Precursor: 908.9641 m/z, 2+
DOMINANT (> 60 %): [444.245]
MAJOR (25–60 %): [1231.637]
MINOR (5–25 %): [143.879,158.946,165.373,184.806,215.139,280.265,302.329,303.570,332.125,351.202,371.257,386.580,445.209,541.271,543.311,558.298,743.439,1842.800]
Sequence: LTGAGWGGC[Propionamide]TVSIVPAEK (high)
PTMs: propionamide on C9 | Elemental formula: C80H129N21O25S | Matched intensity: 54% | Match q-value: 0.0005 | Organism: Bos taurus | Residues the ladder does not order: L1-T2, G3-W6, G7-V11, S12-I13, P15-K18
Identified fragments: 444.245 y4; 1231.637 y12; 543.311 y5; 743.439 y7; 215.139 b2

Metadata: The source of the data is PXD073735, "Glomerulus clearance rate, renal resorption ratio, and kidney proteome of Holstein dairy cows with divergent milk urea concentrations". The specimen is from Bos taurus. Conditions of this sample: strain: German Holstein; material: kidney cortex and medulla; medium: total mixed ration, 15% crude protein. Protein cleavage by trypsin. Run on Q Exactive HF.